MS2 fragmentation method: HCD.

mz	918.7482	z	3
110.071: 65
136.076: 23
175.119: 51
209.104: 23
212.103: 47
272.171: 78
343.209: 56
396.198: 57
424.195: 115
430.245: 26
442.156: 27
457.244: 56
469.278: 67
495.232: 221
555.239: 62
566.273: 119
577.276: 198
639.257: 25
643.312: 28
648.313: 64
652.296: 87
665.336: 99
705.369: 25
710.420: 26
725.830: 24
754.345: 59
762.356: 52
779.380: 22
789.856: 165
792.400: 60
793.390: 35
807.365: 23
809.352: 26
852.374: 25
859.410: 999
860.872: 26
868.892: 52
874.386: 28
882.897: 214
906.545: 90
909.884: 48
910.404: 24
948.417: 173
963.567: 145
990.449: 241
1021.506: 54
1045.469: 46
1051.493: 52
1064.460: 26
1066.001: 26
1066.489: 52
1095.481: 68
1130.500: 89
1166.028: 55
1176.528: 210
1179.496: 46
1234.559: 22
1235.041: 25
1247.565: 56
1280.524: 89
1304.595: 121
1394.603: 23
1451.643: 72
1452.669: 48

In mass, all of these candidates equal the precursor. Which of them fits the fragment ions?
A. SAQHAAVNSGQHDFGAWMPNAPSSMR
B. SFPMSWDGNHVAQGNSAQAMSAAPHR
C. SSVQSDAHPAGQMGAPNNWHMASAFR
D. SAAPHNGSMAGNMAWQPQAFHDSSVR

Option A.

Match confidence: confident
Peak identities:
110.071,immonium H
175.119,y1
209.104,internal-HA
212.103,internal-PN
396.198,a4
424.195,b4
495.232,b5
566.273,b6
577.276,y5
648.313,y6
652.296,b13++
665.336,b7
725.830,b14++
754.345,b15++
762.356,y7
779.380,b8
789.856,b16++
852.374,y15++
859.410,y8
874.386,b17-NH3++
882.897,b17++
948.417,b18++
990.449,y9
1051.493,b11
1130.500,y21++
1166.028,y22++
1176.528,y10
1234.559,y23++
1247.565,y11
1304.595,y12
1451.643,y13